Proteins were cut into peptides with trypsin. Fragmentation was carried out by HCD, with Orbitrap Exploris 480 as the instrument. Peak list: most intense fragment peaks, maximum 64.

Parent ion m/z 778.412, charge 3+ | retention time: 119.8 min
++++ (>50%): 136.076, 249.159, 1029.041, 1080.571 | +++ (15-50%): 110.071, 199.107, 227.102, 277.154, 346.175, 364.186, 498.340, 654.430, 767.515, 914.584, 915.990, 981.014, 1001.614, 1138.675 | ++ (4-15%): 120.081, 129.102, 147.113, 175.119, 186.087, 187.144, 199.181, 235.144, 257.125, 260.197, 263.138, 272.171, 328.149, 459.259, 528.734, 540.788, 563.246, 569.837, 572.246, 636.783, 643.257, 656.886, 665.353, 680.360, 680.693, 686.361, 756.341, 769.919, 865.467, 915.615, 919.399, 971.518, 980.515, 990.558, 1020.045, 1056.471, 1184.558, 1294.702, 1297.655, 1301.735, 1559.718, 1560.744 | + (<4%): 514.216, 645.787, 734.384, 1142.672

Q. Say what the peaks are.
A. a2 at 249.159, Imm-Y at 136.076, y18 2+ at 1029.041, y16 2+ at 915.990, PE internal at 227.102, y4 at 498.340, y9 at 1001.614, y6 at 654.430, PE-CO internal at 199.107, b2 at 277.154, y8 at 914.584, Imm-H at 110.071, y10 at 1138.675, y17 2+ isotope at 981.014, y7 at 767.515, y11 at 1301.735, y18 3+ at 686.361, y15 2+ at 865.467, PET internal at 328.149, PETGEE internal at 643.257, y17 2+ at 980.515, y1 at 175.119, b8 at 919.399, Imm-F at 120.081, y10 2+ at 569.837, PETGE internal at 514.216

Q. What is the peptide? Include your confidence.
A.
- YLPETGEEIYHSFLGVPILR (confidence 99%)